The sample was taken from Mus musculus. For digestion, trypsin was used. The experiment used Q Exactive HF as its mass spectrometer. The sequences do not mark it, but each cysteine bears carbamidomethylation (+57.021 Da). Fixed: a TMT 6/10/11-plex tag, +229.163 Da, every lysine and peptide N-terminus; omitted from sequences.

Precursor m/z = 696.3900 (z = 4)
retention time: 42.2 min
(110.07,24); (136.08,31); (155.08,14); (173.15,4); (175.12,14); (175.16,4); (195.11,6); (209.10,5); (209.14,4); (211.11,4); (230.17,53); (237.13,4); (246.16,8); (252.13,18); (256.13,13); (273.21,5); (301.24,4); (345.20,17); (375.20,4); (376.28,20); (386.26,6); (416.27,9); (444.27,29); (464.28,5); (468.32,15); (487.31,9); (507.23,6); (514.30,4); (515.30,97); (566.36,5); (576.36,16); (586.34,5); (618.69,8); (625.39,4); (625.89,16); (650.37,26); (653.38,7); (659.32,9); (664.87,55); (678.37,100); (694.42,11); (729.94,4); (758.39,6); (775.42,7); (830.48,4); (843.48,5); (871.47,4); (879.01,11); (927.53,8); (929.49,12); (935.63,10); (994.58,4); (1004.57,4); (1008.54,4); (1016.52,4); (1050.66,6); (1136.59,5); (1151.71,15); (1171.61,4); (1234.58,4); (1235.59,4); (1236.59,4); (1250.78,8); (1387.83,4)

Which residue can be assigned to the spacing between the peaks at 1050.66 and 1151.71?
The peaks are 101.05 apart, matching threonine (T) with residue mass 101.05.

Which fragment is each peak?
immonium H (110.07), immonium Y (136.08), int(PG) (155.08), int(PP) (195.11), int(AH) (209.10), int(HV-CO) (209.14), tag ion (230.17), int(HV) (237.13), int(PPG) (252.13), b1+ (345.20), y1+ (376.28), a2+ (416.27), b2+ (444.27), y4++ (468.32), a3+ (487.31), int(PSNAH) (507.23), b3+ (515.30), y6++ (576.36), y12+++ (586.34), y13+++ (618.69), y7++ (625.89), a4+ (650.37), b4+ (678.37), y8++ (694.42), y9++ (729.94), b5+ (775.42), y11++ (830.48), y12++ (879.01), y13++ (927.53), b7+ (929.49), y4+ (935.63), y15++ (1004.57), b8-H2O+ (1008.54), y5+ (1050.66), y6+ (1151.71), y7+ (1250.78), y8+ (1387.83)

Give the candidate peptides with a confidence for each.
DVAYPPGPPSNAHVTDTTKK
ID confidence: 99%

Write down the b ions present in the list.
b1, b2, b3, b4, b5 and b7.

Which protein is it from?
Titin (Ttn, A2ASS6), residues 22457 to 22476.

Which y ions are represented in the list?
y1, y4, y5, y6, y7, y8, y9, y11, y12, y13 and y15.

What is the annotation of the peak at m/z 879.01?
The annotation at m/z 879.01 is y12++, which stands for the last 12 residues (PSNAHVTDTTKK), charge 2+.